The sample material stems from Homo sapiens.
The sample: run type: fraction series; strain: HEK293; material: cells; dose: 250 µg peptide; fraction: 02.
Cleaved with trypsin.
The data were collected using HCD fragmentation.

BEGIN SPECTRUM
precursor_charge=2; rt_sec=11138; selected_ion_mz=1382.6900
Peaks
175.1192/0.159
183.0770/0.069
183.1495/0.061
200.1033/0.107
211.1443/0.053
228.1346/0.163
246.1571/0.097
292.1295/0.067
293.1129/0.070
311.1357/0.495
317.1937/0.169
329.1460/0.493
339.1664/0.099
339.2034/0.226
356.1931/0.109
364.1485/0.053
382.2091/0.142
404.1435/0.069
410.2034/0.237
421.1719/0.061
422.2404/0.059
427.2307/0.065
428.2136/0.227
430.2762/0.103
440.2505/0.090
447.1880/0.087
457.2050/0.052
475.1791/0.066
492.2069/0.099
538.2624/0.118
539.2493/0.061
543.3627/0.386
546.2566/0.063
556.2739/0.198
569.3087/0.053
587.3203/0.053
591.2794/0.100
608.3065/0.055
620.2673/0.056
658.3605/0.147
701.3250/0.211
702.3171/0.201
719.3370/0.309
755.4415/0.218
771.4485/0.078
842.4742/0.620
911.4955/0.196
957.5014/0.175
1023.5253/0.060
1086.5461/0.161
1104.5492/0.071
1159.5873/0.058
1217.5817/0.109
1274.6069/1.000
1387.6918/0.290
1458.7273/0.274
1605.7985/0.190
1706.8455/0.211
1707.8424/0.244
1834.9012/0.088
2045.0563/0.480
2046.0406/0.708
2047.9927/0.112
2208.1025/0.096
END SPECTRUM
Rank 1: EAQVQYPLQTFAIGMEDSPDLLAAR with an M+1 precursor 0.90
PTMs: none | Protein match: Asparagine synthetase [glutamine-hydrolyzing] (ASNS, P08243)
Fragment ions: y1 (175.1192), b2-H2O (183.0770), internal-PL-CO (183.1495), internal-AQ (200.1033), internal-PL (211.1443), internal-QV (228.1346), y2 (246.1571), internal-QY (292.1295), b3-H2O (311.1357), y3 (317.1937), b3 (329.1460), internal-PLQ (339.2034), internal-QVQ (356.1931), b4-H2O (410.2034), internal-AQVQ (427.2307), b4 (428.2136), y4 (430.2762), internal-PLQT (440.2505), b5-H2O (538.2624), b5-NH3 (539.2493), y5 (543.3627), b5 (556.2739), internal-PLQTF (587.3203), internal-PLQTFA (658.3605), b6-H2O (701.3250), b6-NH3 (702.3171), b6 (719.3370), y7 (755.4415), y8 (842.4742), y9 (957.5014), y10 (1086.5461), y20++ (1104.5492), y21-H2O++ (1159.5873), y11 (1217.5817), y12 (1274.6069), y13 (1387.6918), y14 (1458.7273), y15 (1605.7985), y16 (1706.8455), y16 13C (1707.8424), y17 (1834.9012), y19 (2045.0563), y20 (2208.1025)